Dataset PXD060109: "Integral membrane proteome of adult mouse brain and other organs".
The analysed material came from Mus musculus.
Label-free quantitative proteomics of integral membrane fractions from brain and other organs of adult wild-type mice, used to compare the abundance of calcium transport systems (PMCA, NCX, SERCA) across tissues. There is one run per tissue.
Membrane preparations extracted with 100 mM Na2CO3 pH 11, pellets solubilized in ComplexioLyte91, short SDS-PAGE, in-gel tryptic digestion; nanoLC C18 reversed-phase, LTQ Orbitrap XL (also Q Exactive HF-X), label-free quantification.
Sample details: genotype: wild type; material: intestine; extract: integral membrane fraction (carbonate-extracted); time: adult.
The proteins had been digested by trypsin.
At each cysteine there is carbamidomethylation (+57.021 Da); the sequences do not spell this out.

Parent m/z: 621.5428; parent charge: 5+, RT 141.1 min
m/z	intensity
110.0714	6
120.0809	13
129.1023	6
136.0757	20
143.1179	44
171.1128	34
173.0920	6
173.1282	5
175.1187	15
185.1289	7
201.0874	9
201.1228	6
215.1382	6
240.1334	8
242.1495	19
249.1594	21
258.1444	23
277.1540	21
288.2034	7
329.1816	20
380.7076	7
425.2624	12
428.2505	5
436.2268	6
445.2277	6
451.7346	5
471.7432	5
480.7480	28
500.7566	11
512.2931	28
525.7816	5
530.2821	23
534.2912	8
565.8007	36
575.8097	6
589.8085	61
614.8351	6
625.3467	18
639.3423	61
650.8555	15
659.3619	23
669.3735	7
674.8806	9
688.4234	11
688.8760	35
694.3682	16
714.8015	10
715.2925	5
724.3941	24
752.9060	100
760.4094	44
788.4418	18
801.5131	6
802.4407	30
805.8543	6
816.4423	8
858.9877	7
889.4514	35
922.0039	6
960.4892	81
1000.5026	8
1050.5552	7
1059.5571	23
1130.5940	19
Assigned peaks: 175.1187 y1, 288.2034 y2, 425.2624 y3, 512.2931 y4, 659.3619 y5, 760.4094 y6, 380.7076 y6^2, 889.4514 y7, 445.2277 y7^2, 960.4892 y8, 480.7480 y8^2, 1059.5571 y9, 530.2821 y9^2, 1130.5940 y10, 565.8007 y10^2, 650.8555 y12^2, 694.3682 y13^2, 277.1540 b2, 669.3735 b6, 816.4423 b7, 1050.5552 b9, 525.7816 b9^2, 589.8085 b10^2, 639.3423 b11^2, 688.8760 b12^2, 724.3941 b13^2, 752.9060 b14^2, 802.4407 b15^2, 858.9877 b16^2, 436.2268 y7-18^2, 471.7432 y8-18^2, 922.0039 b18-18^2, 249.1594 a2, 788.4418 a7, 143.1179 internal-VA-28, 171.1128 internal-VA, 173.0920 internal-AE-28, 173.1282 internal-LS-28, 185.1289 internal-LA, 201.0874 internal-AE, 201.1228 internal-LS, 240.1334 internal-LSG-18, 242.1495 internal-GIA, 258.1444 internal-LSG, 329.1816 internal-SGIA, 110.0714 imm(H), 120.0809 imm(F), 136.0757 imm(Y)
Possible sequences:
#1 IYLAAHFPHQVVAGVLSGIAVAETFSHIR (almost certain)
Modifications: none
Monoisotopic mass: 3102.6767 Da
Mass error: +0.3 ppm
Bond coverage: 22 of 28
Protein: Glucose-6-phosphatase catalytic subunit 1 (G6pc1, P35576)
Protein positions: 171-199